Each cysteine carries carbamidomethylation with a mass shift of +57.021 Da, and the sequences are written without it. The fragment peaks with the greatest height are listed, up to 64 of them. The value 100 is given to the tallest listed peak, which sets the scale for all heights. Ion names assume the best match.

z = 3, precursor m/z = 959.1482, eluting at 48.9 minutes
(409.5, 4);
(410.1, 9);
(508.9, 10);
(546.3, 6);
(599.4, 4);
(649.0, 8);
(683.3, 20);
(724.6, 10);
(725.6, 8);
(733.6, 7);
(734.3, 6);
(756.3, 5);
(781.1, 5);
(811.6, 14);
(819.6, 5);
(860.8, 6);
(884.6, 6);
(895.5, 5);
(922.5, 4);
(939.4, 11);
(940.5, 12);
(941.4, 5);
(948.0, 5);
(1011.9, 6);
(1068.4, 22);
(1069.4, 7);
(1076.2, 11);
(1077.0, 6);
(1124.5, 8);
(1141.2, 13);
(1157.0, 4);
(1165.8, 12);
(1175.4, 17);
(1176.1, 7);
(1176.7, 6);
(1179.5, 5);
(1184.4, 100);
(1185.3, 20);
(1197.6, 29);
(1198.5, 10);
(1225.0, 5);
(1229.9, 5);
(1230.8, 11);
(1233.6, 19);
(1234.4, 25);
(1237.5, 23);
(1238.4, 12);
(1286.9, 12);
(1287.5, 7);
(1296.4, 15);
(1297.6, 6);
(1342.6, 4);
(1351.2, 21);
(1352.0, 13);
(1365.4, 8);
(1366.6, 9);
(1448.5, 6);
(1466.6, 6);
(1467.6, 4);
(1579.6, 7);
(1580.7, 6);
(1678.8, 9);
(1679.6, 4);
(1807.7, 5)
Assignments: y4 (546.3); y5 +H (683.3); y7 +QQ (939.4); y8 +E (1068.4); y9 +E (1197.6); y9 2+ (599.4); y10 +V (1296.4); y10 2+ (649.0); y17 2+ (1076.2); y19 2+ +SE (1184.4); y20 2+ +V (1233.6); b4 (410.1); b10 (1124.5); b11 +I (1237.5); b13 +QT (1466.6); b14 +L (1579.6); b15 +V (1678.8); b16 +E (1807.7); b20 2+ (1165.8); b22 2+ +EL (1286.9); b23 2+ +E (1351.2); y9-H2O (1179.5); a9 (940.5); y19-H2O 2+ or y19-NH3 2+ (1175.4); y8 isotope (1069.4); y9 isotope (1198.5); b11 isotope (1238.4); y10 isotope (1297.6); b13 isotope (1467.6); b14 isotope (1580.7); b15 isotope (1679.6)
Best match: [Gln->pyro-Glu]-QNALVSEENRIQTLVEEQQHELER, confident, 99%
Modified residues: cyclisation to pyroglutamate on the N-terminus | Chemical formula: C120H195N37O45 | Calculated monoisotopic mass: 2874.4108 Da | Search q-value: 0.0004 | Protein: Ribonuclease Y (rny, A0A2T5ILG4) | Species: Trichococcus patagoniensis | Observed mass: 2874.423 Da

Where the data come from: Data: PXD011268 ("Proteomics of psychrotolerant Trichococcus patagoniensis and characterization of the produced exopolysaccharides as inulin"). Sample origin: Trichococcus patagoniensis. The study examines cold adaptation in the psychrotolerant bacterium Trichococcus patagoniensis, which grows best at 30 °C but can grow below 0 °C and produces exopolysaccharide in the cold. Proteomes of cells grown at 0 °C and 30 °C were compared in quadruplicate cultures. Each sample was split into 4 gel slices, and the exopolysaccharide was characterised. Recorded for this sample: strain: DSM 18806T; material: cells; treatment: growth at 30 °C; extract: French press lysate, in-gel tryptic digest; fraction: gel slice b. Proteins were cut into peptides with trypsin. Run on LTQ Orbitrap, fragmented with CID. Fragment m/z values are accurate only to about 0.5.